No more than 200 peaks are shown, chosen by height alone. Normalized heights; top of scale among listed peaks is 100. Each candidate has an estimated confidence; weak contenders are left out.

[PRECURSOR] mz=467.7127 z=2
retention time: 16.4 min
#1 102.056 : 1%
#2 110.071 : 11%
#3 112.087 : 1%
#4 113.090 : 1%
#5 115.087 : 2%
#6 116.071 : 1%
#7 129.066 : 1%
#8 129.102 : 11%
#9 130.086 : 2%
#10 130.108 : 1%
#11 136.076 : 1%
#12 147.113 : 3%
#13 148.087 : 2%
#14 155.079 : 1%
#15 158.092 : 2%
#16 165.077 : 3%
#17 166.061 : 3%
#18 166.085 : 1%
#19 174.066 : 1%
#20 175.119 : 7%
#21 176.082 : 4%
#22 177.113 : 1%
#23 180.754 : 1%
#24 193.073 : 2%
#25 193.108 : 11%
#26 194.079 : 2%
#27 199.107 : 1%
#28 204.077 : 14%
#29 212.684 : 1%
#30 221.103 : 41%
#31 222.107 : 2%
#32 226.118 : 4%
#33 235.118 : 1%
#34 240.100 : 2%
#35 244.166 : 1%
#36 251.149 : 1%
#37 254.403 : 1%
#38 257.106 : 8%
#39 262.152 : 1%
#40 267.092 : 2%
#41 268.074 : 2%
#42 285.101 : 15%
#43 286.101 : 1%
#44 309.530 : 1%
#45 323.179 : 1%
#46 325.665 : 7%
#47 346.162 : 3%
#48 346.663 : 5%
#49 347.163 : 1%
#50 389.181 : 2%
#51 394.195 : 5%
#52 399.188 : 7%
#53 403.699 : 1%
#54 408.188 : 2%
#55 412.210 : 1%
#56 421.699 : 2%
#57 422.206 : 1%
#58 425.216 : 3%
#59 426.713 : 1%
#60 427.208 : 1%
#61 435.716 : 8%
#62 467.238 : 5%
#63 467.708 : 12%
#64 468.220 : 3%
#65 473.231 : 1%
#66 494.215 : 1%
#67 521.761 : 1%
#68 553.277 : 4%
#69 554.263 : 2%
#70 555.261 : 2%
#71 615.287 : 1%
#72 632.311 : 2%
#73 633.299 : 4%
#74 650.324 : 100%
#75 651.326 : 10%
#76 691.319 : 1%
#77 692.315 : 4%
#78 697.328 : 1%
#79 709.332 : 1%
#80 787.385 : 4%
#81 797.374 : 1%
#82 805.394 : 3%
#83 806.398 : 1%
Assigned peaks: 175.119 y1 +R | 262.152 y2 +S | 425.216 y3 +Y | 553.277 y4 +Q | 650.324 y5 +P | 325.665 y5^2 | 787.385 y6 +H | 394.195 y6^2 | 285.101 b2 +M(ox)H | 158.092 y1-NH3 | 408.188 y3-NH3 | 632.311 y5-H2O | 633.299 y5-NH3 | 221.103 b2-CH4SO | 267.092 b2-H2O | 257.106 a2 | 435.716 p-CH4SO^2 | 226.118 int. PQ | 235.118 int. HP | 389.181 int. PQY | 110.071 imm H | 112.087 imm R-NH3 | 136.076 imm Y | 222.107 b2-CH4SO M+1 | 651.326 y5 M+1
ID: M(ox)HPQYSR, probability 99%
Monoisotopic mass: 933.4127 Da | Protein: Hexokinase-1 (Hk1, P17710) | Species: Mus musculus | Measured neutral mass: 933.411 Da

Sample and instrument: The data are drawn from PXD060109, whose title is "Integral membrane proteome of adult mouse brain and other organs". The sample comes from Mus musculus. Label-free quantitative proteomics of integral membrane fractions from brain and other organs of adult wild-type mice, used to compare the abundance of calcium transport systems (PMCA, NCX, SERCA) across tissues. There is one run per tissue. The sample: genotype: wild type; material: forebrain; extract: integral membrane fraction (carbonate-extracted); time: adult. Digestion: trypsin.